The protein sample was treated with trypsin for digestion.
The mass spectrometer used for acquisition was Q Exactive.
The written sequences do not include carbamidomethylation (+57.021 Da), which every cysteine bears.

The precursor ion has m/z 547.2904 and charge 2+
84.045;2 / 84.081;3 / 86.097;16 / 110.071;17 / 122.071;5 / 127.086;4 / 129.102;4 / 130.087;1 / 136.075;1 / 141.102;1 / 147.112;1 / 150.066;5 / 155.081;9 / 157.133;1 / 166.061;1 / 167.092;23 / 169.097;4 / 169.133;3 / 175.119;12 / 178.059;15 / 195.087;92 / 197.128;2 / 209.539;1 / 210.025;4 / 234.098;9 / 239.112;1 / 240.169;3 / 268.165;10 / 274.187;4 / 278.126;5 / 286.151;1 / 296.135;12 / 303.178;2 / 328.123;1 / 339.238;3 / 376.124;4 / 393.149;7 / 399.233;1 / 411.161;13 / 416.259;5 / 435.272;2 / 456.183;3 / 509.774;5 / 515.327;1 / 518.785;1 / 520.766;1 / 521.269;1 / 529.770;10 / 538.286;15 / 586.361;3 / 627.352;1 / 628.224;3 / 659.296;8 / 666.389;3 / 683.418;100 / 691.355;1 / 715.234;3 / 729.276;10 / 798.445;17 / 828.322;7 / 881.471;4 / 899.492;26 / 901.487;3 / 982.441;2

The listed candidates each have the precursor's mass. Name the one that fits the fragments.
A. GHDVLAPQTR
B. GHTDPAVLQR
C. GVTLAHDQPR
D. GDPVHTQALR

It's B: GHTDPAVLQR. Matched ions (b and y): 4 for A, 12 for B, 2 for C and 2 for D.

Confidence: secure, 99%
Peak assignments: 175.119: y1; 303.178: y2; 416.259: y3; 515.327: y4; 586.361: y5; 683.418: y6; 798.445: y7; 899.492: y8; 518.785: y9++; 195.087: b2; 296.135: b3; 411.161: b4; 286.151: y2-NH3; 399.233: y3-NH3; 666.389: y6-NH3; 509.774: y9-H2O++; 278.126: b3-H2O; 393.149: b4-H2O; 167.092: a2; 538.286: prec-H2O++; 141.102: internal PA-CO; 169.097: internal PA; 239.112: internal HT; 268.165: internal PAV; 84.045: Q-NH3 immonium; 86.097: L/I immonium; 110.071: H immonium